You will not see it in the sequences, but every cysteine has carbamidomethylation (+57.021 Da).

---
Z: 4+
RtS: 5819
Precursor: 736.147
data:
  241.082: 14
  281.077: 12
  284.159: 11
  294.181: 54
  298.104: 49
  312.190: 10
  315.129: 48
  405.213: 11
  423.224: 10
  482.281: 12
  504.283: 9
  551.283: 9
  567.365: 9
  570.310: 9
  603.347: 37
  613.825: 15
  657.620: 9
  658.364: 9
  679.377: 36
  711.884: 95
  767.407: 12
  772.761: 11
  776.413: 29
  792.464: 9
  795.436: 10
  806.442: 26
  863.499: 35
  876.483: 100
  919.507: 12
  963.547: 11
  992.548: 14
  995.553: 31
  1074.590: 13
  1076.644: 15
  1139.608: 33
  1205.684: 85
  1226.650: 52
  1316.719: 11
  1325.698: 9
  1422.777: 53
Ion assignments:
PVS internal: 284.159
y2: 294.181
b3-NH3: 298.104
PIT internal: 312.190
b3: 315.129
y3-H2O: 405.213
y3: 423.224
y4: 551.283
PITVR internal: 567.365
y9++: 570.310
y10++: 613.825
y23++++: 657.620
y5: 679.377
y12++: 711.884
y13-H2O++: 767.407
y20+++: 772.761
y13++: 776.413
y6: 792.464
y21+++: 806.442
y7: 863.499
y23+++: 876.483
y24+++: 919.507
y8: 992.548
y9: 1139.608
y10: 1226.650
y11: 1325.698
y12: 1422.777
Peptide call: GQEPITVRPGELLEPVSFEAIKQEFK [confident, 99%]
PTMs: none
Calculated monoisotopic mass: 2940.5597 Da
Intensity explained: 74%
Backbone bonds with an ion: 16 of 25
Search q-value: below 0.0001
Protein match: Pyruvate carboxylase (pyc, Q9KWU4)
Taxon: Bacillus subtilis
Observed mass: 2940.559 Da
Order not shown by the fragments: G1-Q2, P4-I5, V7-L13, F25-K26

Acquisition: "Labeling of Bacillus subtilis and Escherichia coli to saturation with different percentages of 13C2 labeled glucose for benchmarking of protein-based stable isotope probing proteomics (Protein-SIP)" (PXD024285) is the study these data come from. The study's record names Escherichia coli and Bacillus subtilis subsp. subtilis 6051-HGW. Cell pellets lysed in SDS/DTT buffer at 95 °C, FASP tryptic digestion; 400-800 ng peptides on C18 precolumn and 50 cm PepMap C18 column, 140 min gradient, Q Exactive Plus, MS1 resolution 70,000, data-dependent MS/MS. Digestion enzyme: trypsin. The mass spectrometer used was Q Exactive Plus, with HCD as the fragmentation method.